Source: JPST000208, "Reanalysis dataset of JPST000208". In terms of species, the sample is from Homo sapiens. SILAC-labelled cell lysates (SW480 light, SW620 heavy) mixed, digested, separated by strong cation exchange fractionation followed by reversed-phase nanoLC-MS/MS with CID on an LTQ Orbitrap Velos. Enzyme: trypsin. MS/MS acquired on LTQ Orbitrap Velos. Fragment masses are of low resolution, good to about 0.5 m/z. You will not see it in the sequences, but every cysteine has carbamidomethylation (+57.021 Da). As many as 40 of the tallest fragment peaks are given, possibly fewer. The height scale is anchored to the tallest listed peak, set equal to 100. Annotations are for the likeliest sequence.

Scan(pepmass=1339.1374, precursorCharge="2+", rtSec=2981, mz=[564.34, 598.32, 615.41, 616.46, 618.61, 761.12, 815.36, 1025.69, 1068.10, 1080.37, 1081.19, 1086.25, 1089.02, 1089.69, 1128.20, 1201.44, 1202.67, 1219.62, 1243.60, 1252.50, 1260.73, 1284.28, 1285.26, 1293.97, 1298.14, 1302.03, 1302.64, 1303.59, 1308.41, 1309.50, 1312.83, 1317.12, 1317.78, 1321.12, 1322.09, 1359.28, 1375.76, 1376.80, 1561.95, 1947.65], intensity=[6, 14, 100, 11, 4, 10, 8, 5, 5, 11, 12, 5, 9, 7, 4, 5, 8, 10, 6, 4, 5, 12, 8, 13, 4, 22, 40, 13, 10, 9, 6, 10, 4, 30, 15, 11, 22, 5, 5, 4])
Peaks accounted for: y5 (615.41) | y11 (1375.76) | y18(2+) (1089.02) | b6 (815.36) | b11 (1302.64) | b13 +CV (1561.95) | y5-NH3 (598.32) | y5+i (616.46) | b11+i (1303.59) | y11+i (1376.80)
Best match: SHFEQWGTLTDCVVMRDPNTKR
Confidence in the match: 0.90
Competing matches: none in contention
Modified residues: only the fixed ones; Elemental formula: C114H177N35O36S2; Theoretical neutral mass: 2676.2537 Da; Bond coverage: 5 of 21; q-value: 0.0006; Order not shown by the fragments: S1-E4, Q5-W6, G7-D11, C12-V13, V14-D17, P18-R22